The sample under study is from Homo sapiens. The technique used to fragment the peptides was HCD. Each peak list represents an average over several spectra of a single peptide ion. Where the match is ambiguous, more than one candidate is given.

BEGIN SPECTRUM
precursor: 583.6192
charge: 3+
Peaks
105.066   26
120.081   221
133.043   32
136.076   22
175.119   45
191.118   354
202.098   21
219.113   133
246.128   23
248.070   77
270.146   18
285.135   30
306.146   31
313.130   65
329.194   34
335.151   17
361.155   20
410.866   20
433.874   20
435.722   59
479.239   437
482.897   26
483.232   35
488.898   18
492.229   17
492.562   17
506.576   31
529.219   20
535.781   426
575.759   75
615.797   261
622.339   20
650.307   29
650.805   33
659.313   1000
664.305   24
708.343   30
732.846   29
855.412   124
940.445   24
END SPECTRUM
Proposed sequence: GRAFSC(+57.02)ISAC(+57.02)GPRPGR
How sure: confident
Explained intensity: 83% | Cleavages seen: 8 of 15
Fragment assignments: 120.081 imm. F, 133.043 imm. C(cam), 175.119 y1, 191.118 internal AF-CO, 219.113 internal AF, 248.070 internal SC(+57.02), 306.146 internal AFS, 329.194 y3, 361.155 internal SC(+57.02)I, 435.722 y8^2+, 479.239 y9^2+, 488.898 y13^3+, 535.781 y10^2+, 615.797 y11^2+, 622.339 y6-NH3, 650.307 y12-H2O^2+, 650.805 y12-NH3^2+, 659.313 y12^2+, 732.846 y13^2+, 940.445 y9-NH3